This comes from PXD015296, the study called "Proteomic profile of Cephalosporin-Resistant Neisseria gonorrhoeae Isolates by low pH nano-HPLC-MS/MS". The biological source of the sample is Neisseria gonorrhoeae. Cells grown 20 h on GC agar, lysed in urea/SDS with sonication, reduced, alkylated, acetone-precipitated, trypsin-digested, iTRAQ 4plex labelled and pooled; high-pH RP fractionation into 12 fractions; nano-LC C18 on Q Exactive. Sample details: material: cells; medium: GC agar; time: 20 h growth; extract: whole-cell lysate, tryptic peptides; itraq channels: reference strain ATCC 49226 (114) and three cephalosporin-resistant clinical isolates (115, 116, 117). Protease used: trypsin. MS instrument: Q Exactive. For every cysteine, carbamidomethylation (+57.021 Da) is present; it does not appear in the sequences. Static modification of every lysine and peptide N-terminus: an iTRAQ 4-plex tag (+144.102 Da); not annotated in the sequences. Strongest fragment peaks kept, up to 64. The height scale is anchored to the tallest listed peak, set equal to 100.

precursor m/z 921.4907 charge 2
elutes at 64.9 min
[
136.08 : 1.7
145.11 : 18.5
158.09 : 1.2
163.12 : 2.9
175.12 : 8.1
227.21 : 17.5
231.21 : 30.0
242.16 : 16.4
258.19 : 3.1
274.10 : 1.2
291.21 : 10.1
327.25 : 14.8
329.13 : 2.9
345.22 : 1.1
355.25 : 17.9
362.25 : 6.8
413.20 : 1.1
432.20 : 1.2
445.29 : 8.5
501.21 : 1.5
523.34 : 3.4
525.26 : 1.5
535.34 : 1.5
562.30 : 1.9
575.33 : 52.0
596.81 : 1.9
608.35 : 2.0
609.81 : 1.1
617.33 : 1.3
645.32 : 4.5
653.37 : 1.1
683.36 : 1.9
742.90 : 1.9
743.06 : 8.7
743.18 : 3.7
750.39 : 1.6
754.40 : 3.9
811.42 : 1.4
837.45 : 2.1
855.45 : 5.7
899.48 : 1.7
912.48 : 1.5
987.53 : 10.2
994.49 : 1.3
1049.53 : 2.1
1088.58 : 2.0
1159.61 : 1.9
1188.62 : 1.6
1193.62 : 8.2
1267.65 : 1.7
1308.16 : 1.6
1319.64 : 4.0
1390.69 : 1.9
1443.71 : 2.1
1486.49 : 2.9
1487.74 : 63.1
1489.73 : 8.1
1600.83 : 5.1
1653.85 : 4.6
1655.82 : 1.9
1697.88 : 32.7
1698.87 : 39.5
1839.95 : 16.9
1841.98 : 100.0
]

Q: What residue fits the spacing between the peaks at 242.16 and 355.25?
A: Gap 113.09: leucine or isoleucine (L/I), residue mass 113.08.

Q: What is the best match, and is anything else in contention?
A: PLPACATPVTDGMIVR (firm, 99%)

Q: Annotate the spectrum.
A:
  145.11 whole tag
  158.09 y1-NH3
  175.12 y1
  242.16 b1
  274.10 int TDG
  327.25 a2
  329.13 int PAC
  355.25 b2
  413.20 int PVTD
  523.34 b4
  575.33 y5
  683.36 b5
  754.40 b6
  837.45 b7-H2O
  855.45 b7
  912.48 prec-H2O++
  987.53 y9
  1088.58 y10
  1159.61 y11
  1267.65 b11
  1319.64 y12
  1390.69 y13
  1487.74 y14
  1600.83 y15
  1841.98 prec

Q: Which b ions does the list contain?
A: b1, b2, b4, b5, b6, b7 and b11.